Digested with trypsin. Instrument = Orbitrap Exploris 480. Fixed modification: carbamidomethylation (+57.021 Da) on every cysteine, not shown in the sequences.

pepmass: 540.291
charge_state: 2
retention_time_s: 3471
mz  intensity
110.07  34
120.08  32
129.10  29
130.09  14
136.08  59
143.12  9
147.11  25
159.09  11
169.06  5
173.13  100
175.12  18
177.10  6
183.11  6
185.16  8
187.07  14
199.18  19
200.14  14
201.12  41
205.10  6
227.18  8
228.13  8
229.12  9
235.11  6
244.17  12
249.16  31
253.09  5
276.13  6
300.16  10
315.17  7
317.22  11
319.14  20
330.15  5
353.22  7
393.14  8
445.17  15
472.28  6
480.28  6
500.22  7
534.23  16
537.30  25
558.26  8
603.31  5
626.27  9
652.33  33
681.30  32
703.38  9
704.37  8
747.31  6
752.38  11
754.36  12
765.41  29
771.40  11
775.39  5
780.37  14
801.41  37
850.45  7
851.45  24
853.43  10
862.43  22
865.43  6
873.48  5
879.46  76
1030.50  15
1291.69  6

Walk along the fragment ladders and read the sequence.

A neutral mass of 1078.567 Da follows from the precursor at m/z 540.291 with charge 2+.

The y series is read from the C-terminus and starts from water plus a proton (19.018):
y1 147.11: +128.09 = K
y3 317.22: +170.11 = a gap that could be A + V, or G + L/I
y4 480.28: +163.06 = Y
y5 537.30: +57.02 = G
y6 652.33: +115.03 = D
y7 765.41: +113.08 = L/I
y8 879.46: +114.05 = N
Taking the last y ion from MH+ leaves 200.11 = a gap that could be L/I + S, or T + V

b-ion series, N-terminus onward, starting at 1.007 (a proton):
b2 201.12: +200.11 = a gap that could be L/I + S, or T + V
b3 315.17: +114.05 = N

Combined: {200.11}NLDGY{170.11}K. These steps give only the mass of each gap. L is written for L/I.

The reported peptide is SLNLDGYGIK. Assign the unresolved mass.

SL accounts for the 200.11 gap (calc. 200.116).
GI accounts for the 170.11 gap (calc. 170.106).
The whole peptide comes to 1078.566 Da, against 1078.567 measured.

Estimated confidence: confident
Annotated peaks:
129.10: y1-18
130.09: y1-17
136.08: imm Y
147.11: y1
173.13: a2
183.11: b2-18
200.14: int. LN-28
201.12: b2
228.13: int. LN
229.12: int. LD
315.17: b3
317.22: y3
393.14: int. DGYG
480.28: y4
537.30: y5
652.33: y6
765.41: y7
862.43: y8-17
879.46: y8